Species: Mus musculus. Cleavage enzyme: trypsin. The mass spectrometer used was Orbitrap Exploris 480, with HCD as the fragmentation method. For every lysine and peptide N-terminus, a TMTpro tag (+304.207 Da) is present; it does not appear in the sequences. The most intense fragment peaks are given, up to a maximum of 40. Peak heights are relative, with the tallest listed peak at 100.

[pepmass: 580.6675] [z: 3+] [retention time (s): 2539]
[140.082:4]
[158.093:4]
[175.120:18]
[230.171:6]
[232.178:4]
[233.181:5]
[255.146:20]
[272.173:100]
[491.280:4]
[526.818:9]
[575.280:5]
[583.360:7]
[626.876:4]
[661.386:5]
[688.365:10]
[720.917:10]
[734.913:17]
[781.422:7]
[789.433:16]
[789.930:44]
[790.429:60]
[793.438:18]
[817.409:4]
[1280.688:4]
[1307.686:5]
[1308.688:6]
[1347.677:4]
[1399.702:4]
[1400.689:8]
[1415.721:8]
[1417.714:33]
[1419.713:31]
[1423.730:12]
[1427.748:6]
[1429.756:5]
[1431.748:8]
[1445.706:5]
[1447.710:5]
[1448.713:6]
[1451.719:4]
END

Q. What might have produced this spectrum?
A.
1. GEKELSSEPR: near certain

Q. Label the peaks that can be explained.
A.
175.120  y1
272.173  y2
575.280  y5
688.365  y6
817.409  y7
491.280  b2
526.818  b4(2+)
583.360  b5(2+)
626.876  b6(2+)
734.913  b8(2+)
158.093  y1-NH3
255.146  y2-NH3
661.386  b7-H2O(2+)

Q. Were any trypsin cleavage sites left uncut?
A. The sequence shows 1: after K3.

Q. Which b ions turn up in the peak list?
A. b2, b4, b5, b6 and b8.